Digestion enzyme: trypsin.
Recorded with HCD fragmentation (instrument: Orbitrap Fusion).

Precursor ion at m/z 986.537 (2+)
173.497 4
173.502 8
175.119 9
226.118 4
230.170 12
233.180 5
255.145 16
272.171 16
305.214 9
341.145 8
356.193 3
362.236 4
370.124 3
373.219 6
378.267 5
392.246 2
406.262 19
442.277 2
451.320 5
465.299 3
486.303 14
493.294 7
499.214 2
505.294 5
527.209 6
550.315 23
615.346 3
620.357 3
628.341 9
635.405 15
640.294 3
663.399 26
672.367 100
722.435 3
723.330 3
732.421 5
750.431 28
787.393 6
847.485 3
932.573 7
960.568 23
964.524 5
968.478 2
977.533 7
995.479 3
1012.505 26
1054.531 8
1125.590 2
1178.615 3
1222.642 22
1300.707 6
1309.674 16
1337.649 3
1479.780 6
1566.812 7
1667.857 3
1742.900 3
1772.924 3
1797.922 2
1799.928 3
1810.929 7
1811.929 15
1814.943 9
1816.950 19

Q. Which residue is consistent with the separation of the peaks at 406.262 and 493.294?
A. The gap comes to 87.032. The residue that fits is serine (S), residue mass 87.032.

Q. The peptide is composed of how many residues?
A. Number of residues: 16.

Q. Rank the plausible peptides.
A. (+304.21)-TSGISPLPQDGELTPR
How sure: secure, 99%

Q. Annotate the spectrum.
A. 175.119 y1; 226.118 int(PQ); 255.145 y2-NH3; 272.171 y2; 305.214 cleaved tag; 341.145 int(PQD); 356.193 y3-NH3; 373.219 y3; 378.267 a1; 406.262 b1; 465.299 a2; 486.303 y4; 493.294 b2; 527.209 int(PQDGE); 550.315 b3; 615.346 y5; 635.405 a4; 640.294 int(PQDGEL); 663.399 b4; 672.367 y6; 722.435 a5; 732.421 b5-H2O; 750.431 b5; 787.393 y7; 847.485 b6; 932.573 a7; 960.568 b7; 977.533 precursor-H2O²⁺; 995.479 y9-NH3; 1012.505 y9; 1125.590 y10; 1222.642 y11; 1300.707 b10; 1309.674 y12; 1479.780 y14; 1566.812 y15

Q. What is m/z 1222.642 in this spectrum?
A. At m/z 1222.642: y11, corresponding to the last 11 residues (PLPQDGELTPR), charge 1+.

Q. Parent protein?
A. E3 ubiquitin-protein ligase RNF130 (Rnf130, Q6Y290), residues 359 to 374; it is shared, with other genes numbering 2.

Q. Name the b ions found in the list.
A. b1, b2, b3, b4, b5, b6, b7 and b10.